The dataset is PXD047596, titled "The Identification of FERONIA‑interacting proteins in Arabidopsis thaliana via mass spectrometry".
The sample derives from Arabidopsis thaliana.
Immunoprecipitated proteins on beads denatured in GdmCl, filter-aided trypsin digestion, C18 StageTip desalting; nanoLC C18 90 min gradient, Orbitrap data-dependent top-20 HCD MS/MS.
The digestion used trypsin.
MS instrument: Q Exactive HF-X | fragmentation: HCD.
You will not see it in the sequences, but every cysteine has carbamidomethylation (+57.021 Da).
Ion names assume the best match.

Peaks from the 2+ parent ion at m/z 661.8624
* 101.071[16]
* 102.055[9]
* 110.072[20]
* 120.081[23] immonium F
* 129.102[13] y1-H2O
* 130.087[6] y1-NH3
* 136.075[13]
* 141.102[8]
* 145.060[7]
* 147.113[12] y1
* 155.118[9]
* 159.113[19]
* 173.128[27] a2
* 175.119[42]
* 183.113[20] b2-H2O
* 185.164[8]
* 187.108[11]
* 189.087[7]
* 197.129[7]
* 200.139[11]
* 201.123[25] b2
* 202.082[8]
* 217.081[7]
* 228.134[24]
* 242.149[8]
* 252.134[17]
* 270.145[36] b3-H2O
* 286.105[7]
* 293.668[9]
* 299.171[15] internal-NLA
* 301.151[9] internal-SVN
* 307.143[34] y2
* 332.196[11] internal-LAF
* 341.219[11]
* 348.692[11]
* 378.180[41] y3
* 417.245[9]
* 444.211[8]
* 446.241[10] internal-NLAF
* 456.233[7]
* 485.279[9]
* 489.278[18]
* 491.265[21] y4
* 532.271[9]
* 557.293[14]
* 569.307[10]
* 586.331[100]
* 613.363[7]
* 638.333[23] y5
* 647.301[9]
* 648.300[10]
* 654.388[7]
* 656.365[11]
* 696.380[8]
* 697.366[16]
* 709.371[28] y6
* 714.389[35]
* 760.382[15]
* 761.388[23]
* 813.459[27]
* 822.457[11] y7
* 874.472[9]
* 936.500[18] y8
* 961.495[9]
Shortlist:
  LSSVNLAFIACK - 99%
PTMs: only the fixed ones; Error: +2.9 ppm; Bonds covered: 9 of 11; Neutral mass: 1321.710 Da